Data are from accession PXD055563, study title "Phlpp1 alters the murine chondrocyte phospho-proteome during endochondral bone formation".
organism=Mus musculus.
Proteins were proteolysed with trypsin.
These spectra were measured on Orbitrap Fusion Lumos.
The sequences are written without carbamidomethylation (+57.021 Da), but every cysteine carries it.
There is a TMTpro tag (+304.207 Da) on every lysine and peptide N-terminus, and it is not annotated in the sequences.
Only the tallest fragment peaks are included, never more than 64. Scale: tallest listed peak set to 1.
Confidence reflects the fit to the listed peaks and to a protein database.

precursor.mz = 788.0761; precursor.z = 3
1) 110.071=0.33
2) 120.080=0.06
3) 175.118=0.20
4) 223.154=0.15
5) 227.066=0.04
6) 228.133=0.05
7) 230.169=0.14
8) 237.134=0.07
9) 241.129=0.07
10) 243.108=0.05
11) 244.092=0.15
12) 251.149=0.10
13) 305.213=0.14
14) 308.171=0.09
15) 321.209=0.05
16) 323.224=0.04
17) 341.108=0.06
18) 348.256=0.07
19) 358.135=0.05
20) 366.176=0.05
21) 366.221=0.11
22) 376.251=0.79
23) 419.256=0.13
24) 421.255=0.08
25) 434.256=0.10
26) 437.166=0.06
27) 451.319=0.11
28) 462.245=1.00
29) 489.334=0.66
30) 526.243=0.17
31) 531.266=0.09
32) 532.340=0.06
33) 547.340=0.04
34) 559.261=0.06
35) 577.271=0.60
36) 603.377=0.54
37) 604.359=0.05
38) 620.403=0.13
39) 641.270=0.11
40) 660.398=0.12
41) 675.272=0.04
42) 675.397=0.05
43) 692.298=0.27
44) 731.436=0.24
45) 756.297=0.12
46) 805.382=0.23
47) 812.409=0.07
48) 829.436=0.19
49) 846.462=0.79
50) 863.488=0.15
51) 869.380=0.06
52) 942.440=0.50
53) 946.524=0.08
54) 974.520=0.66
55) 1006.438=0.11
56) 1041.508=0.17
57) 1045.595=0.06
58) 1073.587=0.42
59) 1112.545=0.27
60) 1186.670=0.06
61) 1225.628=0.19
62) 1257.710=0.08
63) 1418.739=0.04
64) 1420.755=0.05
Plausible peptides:
  ALNQDQVIAVHIDN[Deamidated]GFM[Oxidation]R, secure, 99%
Mods: deamidation on N14 and oxidation on M17; Molecular formula: C96[13C]7H165N27[15N]2O32S; Matched intensity: 84%; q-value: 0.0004; Protein: GMP synthase [glutamine-hydrolyzing] (Gmps, Q3THK7); Taxon: Mus musculus; Precursor neutral mass: 2361.206 Da; Order not shown by the fragments: G15-M17
Explained peaks: 175.118 y1, 526.243 y4, 641.270 y5, 756.297 y6, 869.380 y7, 1006.438 y8, 376.251 b1, 489.334 b2, 603.377 b3, 731.436 b4, 846.462 b5, 974.520 b6, 1073.587 b7, 1186.670 b8, 1257.710 b9, 462.245 y4-CH4SO, 577.271 y5-CH4SO, 692.298 y6-CH4SO, 805.382 y7-CH4SO, 942.440 y8-CH4SO, 1041.508 y9-CH4SO, 1112.545 y10-CH4SO, 1225.628 y11-CH4SO, 829.436 b5-NH3, 348.256 a1, 946.524 a6, 1045.595 a7, 223.154 int HI-CO, 228.133 int LN, 237.134 int VH, 243.108 int NQ, 244.092 int QD, 251.149 int HI, 308.171 int AVH, 358.135 int NQD, 366.176 int HID, 421.255 int IAVH, 110.071 imm H, 120.080 imm F, 305.213 tag ion